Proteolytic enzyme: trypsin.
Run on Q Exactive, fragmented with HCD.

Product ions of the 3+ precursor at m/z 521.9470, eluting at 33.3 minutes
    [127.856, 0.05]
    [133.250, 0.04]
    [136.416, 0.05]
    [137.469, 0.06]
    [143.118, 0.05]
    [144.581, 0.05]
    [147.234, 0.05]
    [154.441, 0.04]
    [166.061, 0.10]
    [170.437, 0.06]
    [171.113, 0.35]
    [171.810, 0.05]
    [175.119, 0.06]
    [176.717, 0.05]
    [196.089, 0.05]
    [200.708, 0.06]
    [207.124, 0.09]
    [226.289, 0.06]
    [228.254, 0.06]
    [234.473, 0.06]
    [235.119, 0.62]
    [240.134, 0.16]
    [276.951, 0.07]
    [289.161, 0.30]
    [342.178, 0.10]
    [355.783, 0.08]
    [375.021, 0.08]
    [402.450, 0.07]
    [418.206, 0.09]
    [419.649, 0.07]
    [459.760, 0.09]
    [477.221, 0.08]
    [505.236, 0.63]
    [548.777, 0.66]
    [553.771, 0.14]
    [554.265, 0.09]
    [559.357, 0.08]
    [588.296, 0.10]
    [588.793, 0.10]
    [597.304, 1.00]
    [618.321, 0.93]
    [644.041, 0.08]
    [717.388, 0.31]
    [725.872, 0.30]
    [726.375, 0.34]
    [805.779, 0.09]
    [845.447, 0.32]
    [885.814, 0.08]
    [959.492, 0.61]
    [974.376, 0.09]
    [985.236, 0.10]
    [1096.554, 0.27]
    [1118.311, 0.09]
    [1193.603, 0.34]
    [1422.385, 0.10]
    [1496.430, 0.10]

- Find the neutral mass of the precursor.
  Subtract 1.00728 from the m/z and multiply the result by 3: 1562.819 Da.

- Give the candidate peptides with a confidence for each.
  LGSLPHNQVLSENR 99%

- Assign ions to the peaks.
  a2 143.118 | b2 171.113 | y1 175.119 | internal PH-CO 207.124 | internal PH 235.119 | b3-H2O 240.134 | y2 289.161 | internal NQV 342.178 | y3 418.206 | internal PHNQ 477.221 | y4 505.236 | y9++ 548.777 | y10-H2O++ 588.296 | y10-NH3++ 588.793 | y10++ 597.304 | y5 618.321 | y6 717.388 | y13++ 725.872 | y13++ isotope 726.375 | y7 845.447 | y8 959.492 | y9 1096.554 | y10 1193.603

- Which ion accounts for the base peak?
  The peak at m/z 597.304 is the ion y10++, which here means the last 10 residues (PHNQVLSENR), charge 2+.

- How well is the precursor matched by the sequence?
  +1.7 ppm, based on a calculated m/z of 521.9461.

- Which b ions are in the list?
  b2.